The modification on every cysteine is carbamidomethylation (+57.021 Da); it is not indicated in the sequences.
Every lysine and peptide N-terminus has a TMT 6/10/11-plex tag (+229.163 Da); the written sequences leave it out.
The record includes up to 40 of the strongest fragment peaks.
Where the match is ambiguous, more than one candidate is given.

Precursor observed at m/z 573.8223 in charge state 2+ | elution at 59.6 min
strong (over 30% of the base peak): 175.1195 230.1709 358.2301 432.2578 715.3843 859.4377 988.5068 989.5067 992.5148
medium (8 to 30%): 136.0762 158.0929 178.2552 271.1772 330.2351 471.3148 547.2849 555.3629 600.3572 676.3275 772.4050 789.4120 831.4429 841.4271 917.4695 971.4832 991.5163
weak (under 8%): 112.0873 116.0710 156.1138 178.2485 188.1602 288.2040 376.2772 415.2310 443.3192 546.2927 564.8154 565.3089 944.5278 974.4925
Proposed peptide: QIEDGSLR
Estimated confidence: near certain
Formula: C45[13C]4H84N13[15N]O17
Theoretical neutral mass: 1145.6243 Da
Precursor mass error: +5.0 ppm
Intensity explained: 68%
Bond coverage: 7 of 7
From protein: Beta sliding clamp (Dhaf_0002, B8FXW7)
Position in protein: 159-166
Neutral mass: 1145.630 Da
Identified fragments: 112.0873 [imm R-NH3]; 158.0929 [y1-NH3+]; 175.1195 [y1+]; 230.1709 [cleaved tag]; 271.1772 [y2-NH3+]; 288.2040 [y2+]; 330.2351 [a1+]; 358.2301 [b1+]; 415.2310 [y4-NH3+]; 432.2578 [y4+]; 443.3192 [a2+]; 471.3148 [b2+]; 547.2849 [y5+]; 564.8154 [precursor-H2O++]; 565.3089 [precursor-NH3++]; 600.3572 [b3+]; 676.3275 [y6+]; 715.3843 [b4+]; 772.4050 [b5+]; 789.4120 [y7+]; 831.4429 [a6+]; 841.4271 [b6-H2O+]; 859.4377 [b6+]

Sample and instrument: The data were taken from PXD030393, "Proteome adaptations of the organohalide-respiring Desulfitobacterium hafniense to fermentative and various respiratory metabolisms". Origin (species): Desulfitobacterium hafniense DCB-2. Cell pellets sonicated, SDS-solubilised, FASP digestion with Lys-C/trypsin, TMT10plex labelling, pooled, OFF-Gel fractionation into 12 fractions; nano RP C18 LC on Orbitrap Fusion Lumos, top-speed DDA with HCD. The sample: strain: DCB-2; material: cells; extract: OFF-Gel peptide fraction; fraction: 01. Proteolysis: trypsin. Spectra were recorded on Orbitrap Fusion Lumos using HCD fragmentation.